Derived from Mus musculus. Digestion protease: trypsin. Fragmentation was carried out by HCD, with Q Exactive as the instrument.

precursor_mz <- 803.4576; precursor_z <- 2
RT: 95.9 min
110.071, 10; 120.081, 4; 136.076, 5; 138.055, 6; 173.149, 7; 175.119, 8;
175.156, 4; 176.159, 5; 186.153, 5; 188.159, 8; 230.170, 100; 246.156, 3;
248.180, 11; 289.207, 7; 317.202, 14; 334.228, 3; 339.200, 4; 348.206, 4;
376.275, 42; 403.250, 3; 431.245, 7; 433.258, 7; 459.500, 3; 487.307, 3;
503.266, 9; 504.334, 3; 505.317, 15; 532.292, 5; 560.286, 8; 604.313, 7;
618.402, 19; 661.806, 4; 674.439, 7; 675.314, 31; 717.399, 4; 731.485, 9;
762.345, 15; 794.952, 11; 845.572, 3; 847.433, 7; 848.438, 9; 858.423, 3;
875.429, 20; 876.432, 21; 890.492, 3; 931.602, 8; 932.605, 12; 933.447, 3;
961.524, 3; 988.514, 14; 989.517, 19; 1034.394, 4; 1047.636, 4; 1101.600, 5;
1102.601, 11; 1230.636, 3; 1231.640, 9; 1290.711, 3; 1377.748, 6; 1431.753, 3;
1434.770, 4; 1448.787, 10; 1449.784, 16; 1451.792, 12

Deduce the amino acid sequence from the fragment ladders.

A neutral mass of 1604.901 Da follows from the precursor at m/z 803.4576 with charge 2+.

Take water plus a proton (19.018) as the start and read the y series from the C-terminus:
y1 376.275: +357.257 = K(+229.16)
y2 505.317: +129.042 = E
y3 618.402: +113.085 = L/I
y4 731.485: +113.083 = L/I
y6 931.602: +200.117 = possibly L/I + S, or T + V (order not shown)
From the last y ion up to MH+: 674.31 = residues not identified by this step

b ions in order from the N-terminus, measured from a proton (1.007):
b1 317.202: +316.195 = S with the terminal +229.16
b2 431.245: +114.043 = N
b3 560.286: +129.041 = E
b4 675.314: +115.028 = D
b5 762.345: +87.031 = S
b6 875.429: +113.084 = L/I
b7 988.514: +113.085 = L/I
b8 1101.600: +113.086 = L/I
b9 1230.636: +129.036 = E
Last b ion to whole peptide (MH+, less water): 357.26 = K(+229.16)

Match: (+229.16)-SNEDSLILEK(+229.16), calculated mass 1604.903 Da. The ladders do not distinguish L from I.

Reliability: very high
Peak labels:
m/z 230.17: intact tag
m/z 289.21: a1+
m/z 317.20: b1+
m/z 376.28: y1+
m/z 403.25: a2+
m/z 431.25: b2+
m/z 487.31: y2-H2O+
m/z 505.32: y2+
m/z 532.29: a3+
m/z 560.29: b3+
m/z 618.40: y3+
m/z 675.31: b4+
m/z 731.49: y4+
m/z 762.35: b5+
m/z 794.95: p-NH3++
m/z 847.43: a6+
m/z 875.43: b6+
m/z 876.43: b6+ M+1
m/z 931.60: y6+
m/z 988.51: b7+
m/z 1101.60: b8+
m/z 1230.64: b9+